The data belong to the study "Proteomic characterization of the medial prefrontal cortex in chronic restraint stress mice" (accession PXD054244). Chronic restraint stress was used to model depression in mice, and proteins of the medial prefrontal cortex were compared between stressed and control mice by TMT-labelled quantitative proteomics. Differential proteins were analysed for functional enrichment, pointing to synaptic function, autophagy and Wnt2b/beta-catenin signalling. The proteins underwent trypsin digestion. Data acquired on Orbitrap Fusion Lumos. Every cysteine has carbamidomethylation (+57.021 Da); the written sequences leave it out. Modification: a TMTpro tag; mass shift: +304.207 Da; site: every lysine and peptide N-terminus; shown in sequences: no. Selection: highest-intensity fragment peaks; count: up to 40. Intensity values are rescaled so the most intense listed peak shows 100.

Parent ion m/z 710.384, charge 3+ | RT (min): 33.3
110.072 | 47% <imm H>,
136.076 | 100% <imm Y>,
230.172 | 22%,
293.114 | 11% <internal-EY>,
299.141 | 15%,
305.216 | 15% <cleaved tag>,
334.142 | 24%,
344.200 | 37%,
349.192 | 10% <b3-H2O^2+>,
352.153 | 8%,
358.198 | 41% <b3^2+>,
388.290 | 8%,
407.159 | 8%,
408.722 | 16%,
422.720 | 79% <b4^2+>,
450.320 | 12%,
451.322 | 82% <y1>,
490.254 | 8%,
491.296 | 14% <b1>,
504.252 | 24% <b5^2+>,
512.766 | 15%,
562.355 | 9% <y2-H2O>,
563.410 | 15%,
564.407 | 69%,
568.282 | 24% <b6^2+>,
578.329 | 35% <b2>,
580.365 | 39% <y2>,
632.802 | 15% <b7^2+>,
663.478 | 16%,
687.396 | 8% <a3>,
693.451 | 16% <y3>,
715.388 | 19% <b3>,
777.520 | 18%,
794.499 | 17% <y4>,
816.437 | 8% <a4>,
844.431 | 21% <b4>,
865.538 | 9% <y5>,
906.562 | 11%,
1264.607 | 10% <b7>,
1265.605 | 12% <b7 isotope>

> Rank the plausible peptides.
WSHEYQEATIEK (confident)